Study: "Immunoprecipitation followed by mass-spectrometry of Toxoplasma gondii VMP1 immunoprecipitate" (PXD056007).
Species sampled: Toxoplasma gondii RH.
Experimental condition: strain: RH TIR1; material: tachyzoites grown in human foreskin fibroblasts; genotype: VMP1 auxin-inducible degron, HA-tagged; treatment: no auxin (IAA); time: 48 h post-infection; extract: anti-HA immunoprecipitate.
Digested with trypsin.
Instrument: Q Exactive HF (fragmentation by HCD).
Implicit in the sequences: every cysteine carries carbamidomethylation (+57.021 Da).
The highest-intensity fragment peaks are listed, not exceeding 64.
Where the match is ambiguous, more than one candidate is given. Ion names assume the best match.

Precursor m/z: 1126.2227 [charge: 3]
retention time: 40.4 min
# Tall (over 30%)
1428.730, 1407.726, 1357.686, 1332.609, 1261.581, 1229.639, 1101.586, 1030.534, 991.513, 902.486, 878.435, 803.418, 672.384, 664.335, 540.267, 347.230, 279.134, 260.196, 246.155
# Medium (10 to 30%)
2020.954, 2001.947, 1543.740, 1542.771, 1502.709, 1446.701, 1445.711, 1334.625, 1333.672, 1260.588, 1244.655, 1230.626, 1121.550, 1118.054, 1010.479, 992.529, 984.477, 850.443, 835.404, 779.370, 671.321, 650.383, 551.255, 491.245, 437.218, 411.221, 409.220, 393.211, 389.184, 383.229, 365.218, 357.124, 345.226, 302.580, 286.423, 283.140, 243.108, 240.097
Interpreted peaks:
246.16: y2
345.23: y3
672.38: y6
803.42: y7
902.49: y8
1030.53: y9
1101.59: y10
1229.64: y11
1357.69: y12
1428.73: y13
1542.77: y14
411.22: b4
540.27: b5
1261.58: b11
1332.61: b12
1445.71: b13
1010.48: b18(2+)
393.21: b4-H2O
835.40: b15-H2O(2+)
2001.95: b18-H2O
383.23: a4
243.11: internal NQ
Proposed peptide: (pyro)-QLSVEMNPHLEALNQFNAQQAQVMNNVVAR - secure, 99%
Elemental formula: C144H230N44O46S2
Theoretical neutral mass: 3375.6452 Da
Bonds covered: 16 of 29
Protein: Alveolin domain containing intermediate filament IMC7 (BN1205_052950, B9PYT6)